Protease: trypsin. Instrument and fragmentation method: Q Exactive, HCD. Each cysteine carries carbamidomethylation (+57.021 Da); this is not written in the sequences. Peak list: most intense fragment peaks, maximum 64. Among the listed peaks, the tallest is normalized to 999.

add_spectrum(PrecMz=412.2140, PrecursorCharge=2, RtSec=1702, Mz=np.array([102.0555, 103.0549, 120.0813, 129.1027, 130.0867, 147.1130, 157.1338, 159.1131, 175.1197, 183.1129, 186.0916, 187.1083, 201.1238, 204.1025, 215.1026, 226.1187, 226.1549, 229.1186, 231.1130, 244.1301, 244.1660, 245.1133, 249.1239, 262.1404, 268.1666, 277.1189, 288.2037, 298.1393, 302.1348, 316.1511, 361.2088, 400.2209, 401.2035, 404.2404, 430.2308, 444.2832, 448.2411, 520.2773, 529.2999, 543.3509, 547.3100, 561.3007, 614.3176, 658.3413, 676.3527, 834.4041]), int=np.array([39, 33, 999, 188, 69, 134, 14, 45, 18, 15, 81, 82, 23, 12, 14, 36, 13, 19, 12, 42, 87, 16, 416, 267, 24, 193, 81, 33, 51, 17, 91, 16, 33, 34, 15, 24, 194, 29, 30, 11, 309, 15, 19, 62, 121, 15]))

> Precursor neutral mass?
822.413 Da. Working: subtract the proton mass 1.00728 from the m/z, then multiply by 2.

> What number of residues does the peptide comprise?
It contains 7 residues.

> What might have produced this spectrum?
1) FEVSVDK (prob. 99%)

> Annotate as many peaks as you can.
102.0555 immonium E | 120.0813 immonium F | 129.1027 y1-H2O | 130.0867 y1-NH3 | 147.1130 y1 | 159.1131 internal VS-CO | 187.1083 internal VS | 201.1238 internal EV-CO | 215.1026 internal VD | 229.1186 internal EV | 244.1301 y2-H2O | 245.1133 y2-NH3 | 249.1239 a2 | 262.1404 y2 | 277.1189 b2 | 298.1393 internal EVS-H2O | 302.1348 internal SVD | 316.1511 internal EVS | 361.2088 y3 | 401.2035 internal VSVD | 430.2308 y4-H2O | 448.2411 y4 | 529.2999 y5-H2O | 547.3100 y5 | 658.3413 y6-H2O | 676.3527 y6

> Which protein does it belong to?
Filamin-B (FLNB, O75369), residues 343 to 349.

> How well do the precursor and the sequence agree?
The error is +1.4 ppm relative to the theoretical m/z of 412.2134.

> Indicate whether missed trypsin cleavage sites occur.
No, none.